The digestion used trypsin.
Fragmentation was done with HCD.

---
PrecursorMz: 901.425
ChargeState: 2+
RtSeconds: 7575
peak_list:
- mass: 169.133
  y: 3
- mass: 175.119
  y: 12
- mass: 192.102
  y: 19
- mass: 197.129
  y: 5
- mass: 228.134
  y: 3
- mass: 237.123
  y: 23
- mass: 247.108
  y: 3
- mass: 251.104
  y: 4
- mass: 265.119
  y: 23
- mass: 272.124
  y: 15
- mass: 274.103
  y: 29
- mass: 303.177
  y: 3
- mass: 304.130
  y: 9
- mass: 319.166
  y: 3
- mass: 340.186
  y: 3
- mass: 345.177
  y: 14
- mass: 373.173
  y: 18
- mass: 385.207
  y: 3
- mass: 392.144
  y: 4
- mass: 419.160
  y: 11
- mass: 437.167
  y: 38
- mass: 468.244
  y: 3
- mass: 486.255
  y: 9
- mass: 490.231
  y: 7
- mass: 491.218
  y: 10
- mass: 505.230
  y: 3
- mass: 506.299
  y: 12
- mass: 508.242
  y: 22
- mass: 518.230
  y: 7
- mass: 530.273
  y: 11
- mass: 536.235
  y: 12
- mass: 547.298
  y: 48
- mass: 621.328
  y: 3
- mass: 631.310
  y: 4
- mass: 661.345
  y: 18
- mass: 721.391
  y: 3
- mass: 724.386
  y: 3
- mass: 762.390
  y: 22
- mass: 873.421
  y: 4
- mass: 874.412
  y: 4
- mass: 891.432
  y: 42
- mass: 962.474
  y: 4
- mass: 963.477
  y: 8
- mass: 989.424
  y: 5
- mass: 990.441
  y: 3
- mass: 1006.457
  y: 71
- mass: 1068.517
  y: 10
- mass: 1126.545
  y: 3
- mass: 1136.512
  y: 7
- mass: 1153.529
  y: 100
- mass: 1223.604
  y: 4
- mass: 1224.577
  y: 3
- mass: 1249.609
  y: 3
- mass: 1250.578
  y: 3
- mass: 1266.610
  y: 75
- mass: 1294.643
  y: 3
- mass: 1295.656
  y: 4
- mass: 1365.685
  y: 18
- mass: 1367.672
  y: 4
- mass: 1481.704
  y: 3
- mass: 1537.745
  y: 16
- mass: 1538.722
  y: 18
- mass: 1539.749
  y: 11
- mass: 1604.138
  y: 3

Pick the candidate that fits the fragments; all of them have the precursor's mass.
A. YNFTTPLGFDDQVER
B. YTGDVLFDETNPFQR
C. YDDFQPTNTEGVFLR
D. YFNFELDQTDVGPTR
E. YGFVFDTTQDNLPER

Candidate B, YTGDVLFDETNPFQR.

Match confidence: 99%
Labelled peaks:
175.119 y1
237.123 a2
247.108 b2-18
265.119 b2
272.124 GDV internal
274.103 TGD internal
303.177 y2
304.130 b3-18
373.173 TGDV internal
385.207 GDVL internal
392.144 FDE internal
419.160 b4-18
437.167 b4
505.230 LFDE internal
508.242 a5
518.230 b5-18
530.273 y4-17
536.235 b5
547.298 y4
631.310 b6-18
661.345 y5
762.390 y6
873.421 y7-18
874.412 y7-17
891.432 y7
989.424 y8-17
1006.457 y8
1153.529 y9
1266.610 y10
1365.685 y11
Probably mixed in: VPLEDGISQEINLANFSTMHPVYK/3 at m/z 901.45, with b2 197.129, y4 506.299, b7 724.386, y8 962.474, b10 1068.517, b12 1295.656